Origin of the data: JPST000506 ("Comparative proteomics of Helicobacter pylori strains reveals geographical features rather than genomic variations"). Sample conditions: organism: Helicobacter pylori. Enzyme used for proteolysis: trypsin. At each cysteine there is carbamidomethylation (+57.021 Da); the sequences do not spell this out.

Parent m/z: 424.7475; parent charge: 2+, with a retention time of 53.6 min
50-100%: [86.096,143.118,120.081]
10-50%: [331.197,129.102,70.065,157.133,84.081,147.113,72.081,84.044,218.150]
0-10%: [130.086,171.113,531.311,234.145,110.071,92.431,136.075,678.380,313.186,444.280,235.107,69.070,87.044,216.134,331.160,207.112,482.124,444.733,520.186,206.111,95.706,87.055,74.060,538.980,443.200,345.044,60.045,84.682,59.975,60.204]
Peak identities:
y1 147.113
y2 234.145
y3 331.197
y4 444.280
y5 531.311
y6 678.380
b2 171.113
y1-H2O 129.102
y1-NH3 130.086
y2-H2O 216.134
y3-H2O 313.186
a2 143.118
int. FS-CO 207.112
int. FS 235.107
imm(S) 60.045
imm(P) 70.065
imm(K-NH3) 84.081
imm(L/I) 86.096
imm(F) 120.081
Proposed sequence: GLFSIPSK [99%]
Modified residues: none
Elemental formula: C40H65N9O11
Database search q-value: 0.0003
Precursor neutral mass: 847.480 Da
Order not fixed by the main ion series: G1-L2